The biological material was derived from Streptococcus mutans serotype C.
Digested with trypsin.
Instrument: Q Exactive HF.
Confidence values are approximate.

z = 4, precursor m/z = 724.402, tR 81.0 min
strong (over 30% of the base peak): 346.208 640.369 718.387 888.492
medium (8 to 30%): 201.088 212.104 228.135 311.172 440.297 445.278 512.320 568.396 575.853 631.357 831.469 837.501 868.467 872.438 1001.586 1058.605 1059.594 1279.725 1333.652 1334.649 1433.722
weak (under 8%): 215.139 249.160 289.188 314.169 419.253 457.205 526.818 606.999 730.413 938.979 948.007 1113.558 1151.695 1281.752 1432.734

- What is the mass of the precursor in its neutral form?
  2893.579 Da; that is (m/z − 1.00728) times 4.

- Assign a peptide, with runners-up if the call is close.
  RGLIKPGDTIVEPTSGNTGIGLSWVGAAK
Match confidence: 99%

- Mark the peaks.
  888.492: y9, 718.387: y7, 346.208: y4, 640.369: b12++, 1279.725: b12, 1058.605: y11, 631.357: y6, 568.396: b5, 831.469: y8, 1001.586: y10, 440.297: b4, 445.278: y5, 575.853: b11++, 837.501: b8, 868.467: b17++, 228.135: internal GIG, 457.205: internal PTSGN, 289.188: y3, 419.253: b8++, 938.979: b19-NH3++, 215.139: internal TI, 730.413: b14-H2O++

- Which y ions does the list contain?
  y3, y4, y5, y6, y7, y8, y9, y10 and y11.

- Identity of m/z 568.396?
  m/z 568.396 is assigned as b5, that is, the first 5 residues (RGLIK), charge 1+.

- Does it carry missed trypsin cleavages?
  Cleavage did not occur after R1; the total is 1.

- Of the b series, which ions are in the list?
  b4, b5, b8, b11, b12 and b17.